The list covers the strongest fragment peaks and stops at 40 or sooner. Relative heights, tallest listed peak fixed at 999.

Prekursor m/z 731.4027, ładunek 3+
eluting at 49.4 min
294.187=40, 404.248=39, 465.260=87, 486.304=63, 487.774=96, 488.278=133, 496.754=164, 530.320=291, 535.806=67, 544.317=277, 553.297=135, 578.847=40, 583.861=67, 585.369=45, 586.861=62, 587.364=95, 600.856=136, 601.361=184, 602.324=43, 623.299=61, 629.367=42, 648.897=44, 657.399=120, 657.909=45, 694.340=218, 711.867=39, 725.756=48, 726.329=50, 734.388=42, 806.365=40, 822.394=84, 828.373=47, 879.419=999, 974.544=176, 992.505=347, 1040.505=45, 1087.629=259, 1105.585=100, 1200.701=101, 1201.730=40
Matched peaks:
486.304: b4
487.774: b9^2+
496.754: y9^2+
535.806: b10-17^2+
544.317: b10^2+
553.297: y10^2+
585.369: b5
600.856: b11^2+
601.361: b11^2+ iso1
623.299: y5
648.897: b12-17^2+
657.399: b12^2+
694.340: y6
822.394: y7
879.419: y8
974.544: b9
992.505: y9
1087.629: b10
1105.585: y10
1200.701: b11
Call: KPFIVFGQGIILGQAEAEFK
Reliability: 0.99
Lower-ranked matches: none in contention
Precursor mass error: -8.1 ppm
Bonds covered: 9 of 19
Stretches of unproven order: K1-I4, F6-G9, E16-K20

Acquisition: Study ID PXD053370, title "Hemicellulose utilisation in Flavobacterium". organism=Flavobacterium sp. F52. Conditions of this sample: strain: DSM2064 (UW101); material: whole cells; medium: minimal A medium with glucose. The digestion used trypsin. Spectra from Orbitrap Fusion.